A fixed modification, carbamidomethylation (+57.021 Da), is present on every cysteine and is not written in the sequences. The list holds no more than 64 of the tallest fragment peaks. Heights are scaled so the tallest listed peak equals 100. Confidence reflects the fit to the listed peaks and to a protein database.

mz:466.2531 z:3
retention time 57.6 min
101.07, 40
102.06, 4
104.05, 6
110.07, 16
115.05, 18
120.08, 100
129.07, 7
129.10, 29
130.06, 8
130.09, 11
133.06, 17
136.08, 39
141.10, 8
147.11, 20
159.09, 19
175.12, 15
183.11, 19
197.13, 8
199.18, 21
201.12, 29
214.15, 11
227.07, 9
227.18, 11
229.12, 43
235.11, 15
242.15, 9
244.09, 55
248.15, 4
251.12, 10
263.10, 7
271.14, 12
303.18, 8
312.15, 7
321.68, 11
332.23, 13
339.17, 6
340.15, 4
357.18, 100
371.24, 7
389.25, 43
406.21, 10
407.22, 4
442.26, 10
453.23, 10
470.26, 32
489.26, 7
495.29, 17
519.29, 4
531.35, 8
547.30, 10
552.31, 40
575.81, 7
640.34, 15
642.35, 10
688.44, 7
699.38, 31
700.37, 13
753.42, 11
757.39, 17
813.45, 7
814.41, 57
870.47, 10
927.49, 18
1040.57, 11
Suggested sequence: LDQLIDFYK(gg)K
Confidence: confident, 99%
Mods: a diglycine remnant of ubiquitin on K9; Precursor mass error: -1.7 ppm; Intensity explained: 70%; Protein: Phosphatidylinositol 3,4,5-trisphosphate 5-phosphatase 1 (Inpp5d, Q9ES52); Protein's organism: Mus musculus; Neutral mass: 1395.737 Da; Stretches of unproven order: L1-D2
Peak labels: 101.07 = imm Q; 120.08 = imm F; 129.10 = y1-H2O; 130.09 = y1-NH3; 136.08 = imm Y; 147.11 = y1; 199.18 = internal-LI-CO; 201.12 = a2; 214.15 = internal-QL-CO; 227.18 = internal-LI; 229.12 = b2; 235.11 = internal-DF-CO; 242.15 = internal-QL; 244.09 = internal-DQ; 263.10 = internal-DF; 339.17 = b3-H2O; 340.15 = b3-NH3; 357.18 = b3; 371.24 = y2-H2O; 389.25 = y2; 406.21 = internal-YK(gg); 442.26 = a4; 453.23 = b4-NH3; 470.26 = b4; 552.31 = y3; 575.81 = y8-H2O++; 699.38 = y4; 814.41 = y5; 927.49 = y6; 1040.57 = y7

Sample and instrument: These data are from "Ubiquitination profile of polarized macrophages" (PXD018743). Organism(s): Mus musculus. Cleavage enzyme: trypsin. Data were collected with HCD fragmentation on Q Exactive.